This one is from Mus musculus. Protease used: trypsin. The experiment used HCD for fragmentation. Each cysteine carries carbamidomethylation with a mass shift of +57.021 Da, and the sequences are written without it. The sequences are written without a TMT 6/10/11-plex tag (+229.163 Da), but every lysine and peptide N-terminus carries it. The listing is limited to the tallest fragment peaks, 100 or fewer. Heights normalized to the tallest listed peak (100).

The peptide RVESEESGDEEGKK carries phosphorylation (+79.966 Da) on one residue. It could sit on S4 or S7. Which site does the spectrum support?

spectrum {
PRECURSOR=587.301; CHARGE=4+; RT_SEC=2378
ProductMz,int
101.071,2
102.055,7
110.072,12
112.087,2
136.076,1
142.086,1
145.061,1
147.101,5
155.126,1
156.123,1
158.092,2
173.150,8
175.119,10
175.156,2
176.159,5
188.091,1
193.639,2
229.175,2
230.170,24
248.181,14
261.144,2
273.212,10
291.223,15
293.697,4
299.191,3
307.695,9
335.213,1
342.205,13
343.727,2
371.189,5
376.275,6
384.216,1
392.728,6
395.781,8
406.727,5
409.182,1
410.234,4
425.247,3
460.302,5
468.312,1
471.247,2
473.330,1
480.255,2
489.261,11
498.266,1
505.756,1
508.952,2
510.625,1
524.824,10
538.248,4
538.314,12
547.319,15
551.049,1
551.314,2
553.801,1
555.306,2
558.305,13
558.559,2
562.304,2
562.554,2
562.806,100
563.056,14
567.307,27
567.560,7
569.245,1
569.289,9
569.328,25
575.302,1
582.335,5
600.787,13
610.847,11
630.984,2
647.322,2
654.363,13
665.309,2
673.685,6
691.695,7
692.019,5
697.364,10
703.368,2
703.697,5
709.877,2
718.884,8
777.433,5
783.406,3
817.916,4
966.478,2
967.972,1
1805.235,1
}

Modification site S4, peptide RVES(ph)EESGDEEGKK. S4, not S7, is consistent with y8^2 at 654.363, y9^2 at 718.884 and y10^2 at 783.406.

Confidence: near certain, 99%
Explained peaks: 102.055 -> imm E, 112.087 -> imm R-NH3, 193.639 -> b1^2, 230.170 -> tag ion, 307.695 -> b3^2, 342.205 -> b4-H3PO4^2, 376.275 -> y1, 395.781 -> y3^2, 406.727 -> b5-H3PO4^2, 460.302 -> y4^2, 468.312 -> b2-NH3, 471.247 -> b6-H3PO4^2, 524.824 -> y5^2, 562.806 -> parent-H3PO4^4, 563.056 -> parent-H3PO4^4 iso1, 582.335 -> y6^2, 600.787 -> b9-H3PO4^2, 610.847 -> y7^2, 654.363 -> y8^2, 665.309 -> b10-H3PO4^2, 709.877 -> y9-H2O^2, 718.884 -> y9^2, 783.406 -> y10^2, 817.916 -> y11-H3PO4^2